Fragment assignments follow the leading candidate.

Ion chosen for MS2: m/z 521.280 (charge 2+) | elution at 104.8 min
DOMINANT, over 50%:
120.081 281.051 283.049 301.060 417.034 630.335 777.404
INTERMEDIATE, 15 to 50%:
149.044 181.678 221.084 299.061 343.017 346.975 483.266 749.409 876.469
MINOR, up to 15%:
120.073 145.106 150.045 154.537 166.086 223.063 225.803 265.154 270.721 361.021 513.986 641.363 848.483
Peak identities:
777.404 → b7
630.335 → b6
120.081 → imm F
749.409 → a7
876.469 → b8
483.266 → b5
166.086 → y1
848.483 → a8
265.154 → y2
Likeliest peptide: RAPSAFFVF (confidence 0.90)
Modifications: none
Formula: C52H72N12O11
Theoretical neutral mass: 1040.5444 Da
Matched intensity: 41%
Bond coverage: 4 of 8
Order taken from the database: R1-A5

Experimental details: The sample material stems from Arabidopsis thaliana. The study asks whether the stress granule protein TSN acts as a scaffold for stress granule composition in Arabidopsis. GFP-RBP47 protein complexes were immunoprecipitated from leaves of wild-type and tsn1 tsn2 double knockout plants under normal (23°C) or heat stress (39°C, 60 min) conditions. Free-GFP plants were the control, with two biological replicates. Recorded for this sample: material: leaf; extract: anti-GFP immunoprecipitate, on-bead tryptic digest. The proteins were cleaved with trypsin. Mass spectrometer: LTQ Orbitrap.